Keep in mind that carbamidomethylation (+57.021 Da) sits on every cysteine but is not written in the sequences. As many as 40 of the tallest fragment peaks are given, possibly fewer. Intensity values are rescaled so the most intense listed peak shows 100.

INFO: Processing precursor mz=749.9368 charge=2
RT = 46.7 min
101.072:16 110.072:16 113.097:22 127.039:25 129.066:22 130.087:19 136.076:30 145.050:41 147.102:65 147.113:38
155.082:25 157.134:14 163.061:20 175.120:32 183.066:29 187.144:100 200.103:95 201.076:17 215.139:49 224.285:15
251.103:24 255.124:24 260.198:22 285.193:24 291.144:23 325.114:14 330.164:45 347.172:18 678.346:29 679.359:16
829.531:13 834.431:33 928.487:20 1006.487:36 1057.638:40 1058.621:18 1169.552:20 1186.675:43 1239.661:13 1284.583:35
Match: GAAIETQTRPLTIK (almost certain)
Chemical formula: C65H115N19O21; Calculated monoisotopic mass: 1497.8515 Da; Error: +5.0 ppm; Share of listed intensity explained: 27%; Bond coverage: 7 of 13; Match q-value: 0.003; Protein match: Uncharacterized protein (CHLRE_01g025400v5, A0A2K3E6E5); Organism: Chlamydomonas reinhardtii; Measured neutral mass: 1497.859 Da
Peak annotations: 101.072: a_2, 129.066: b_2, 130.087: y_1-NH3, 147.113: y_1, 200.103: b_3, 260.198: y_2, 928.487: b_9, 1057.638: y_9, 1186.675: y_10, 1239.661: b_12

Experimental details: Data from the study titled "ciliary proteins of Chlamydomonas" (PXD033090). The sample originates from Chlamydomonas reinhardtii. The sample: strain: 21gr (CC-1690, mt+); genotype: wild type; material: cilia. The peptides come from proteins digested with trypsin. Acquisition details: instrument Q Exactive HF, fragmentation HCD.